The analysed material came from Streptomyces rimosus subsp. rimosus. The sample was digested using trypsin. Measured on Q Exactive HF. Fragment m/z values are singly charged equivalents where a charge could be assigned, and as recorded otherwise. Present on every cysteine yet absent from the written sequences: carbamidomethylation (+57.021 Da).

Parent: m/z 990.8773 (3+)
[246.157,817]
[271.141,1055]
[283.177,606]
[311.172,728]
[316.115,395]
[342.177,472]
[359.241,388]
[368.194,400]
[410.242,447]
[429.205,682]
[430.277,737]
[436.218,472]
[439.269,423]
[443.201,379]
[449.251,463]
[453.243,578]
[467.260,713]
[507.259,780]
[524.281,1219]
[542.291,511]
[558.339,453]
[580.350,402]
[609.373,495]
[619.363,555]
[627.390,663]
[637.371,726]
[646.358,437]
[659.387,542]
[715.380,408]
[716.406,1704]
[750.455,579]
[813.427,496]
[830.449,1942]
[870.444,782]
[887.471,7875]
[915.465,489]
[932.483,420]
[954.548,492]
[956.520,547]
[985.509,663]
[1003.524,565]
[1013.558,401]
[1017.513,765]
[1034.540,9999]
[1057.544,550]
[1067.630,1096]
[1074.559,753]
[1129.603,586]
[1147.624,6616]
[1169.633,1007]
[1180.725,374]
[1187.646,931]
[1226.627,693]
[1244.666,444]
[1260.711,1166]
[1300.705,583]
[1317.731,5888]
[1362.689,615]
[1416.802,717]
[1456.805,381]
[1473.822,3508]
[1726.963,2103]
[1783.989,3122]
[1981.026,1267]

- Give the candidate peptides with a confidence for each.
  GNVASIGYGLAAIGPGVGVGIIFGNGTQALAR
ID confidence: 99%

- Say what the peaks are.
  y2	246.157
b3	271.141
internal GPGV	311.172
b4	342.177
y3	359.241
internal PGVGV	410.242
y4	430.277
internal PGVGVG	467.260
b6-H2O	524.281
b6	542.291
y5	558.339
y6	659.387
y7	716.406
y8-NH3	813.427
y8	830.449
y9-NH3	870.444
y9	887.471
b10-NH3	915.465
b10	932.483
b11-H2O	985.509
b11	1003.524
y10-NH3	1017.513
y10	1034.540
b12	1074.559
y11	1147.624
b13-H2O	1169.633
b13	1187.646
b14	1244.666
y12	1260.711
y13-NH3	1300.705
y13	1317.731
y14	1416.802
y15-NH3	1456.805
y15	1473.822
y18	1726.963
y19	1783.989

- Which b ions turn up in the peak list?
  b3, b4, b6, b10, b11, b12, b13 and b14.

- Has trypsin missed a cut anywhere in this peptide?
  Missed cleavages: none.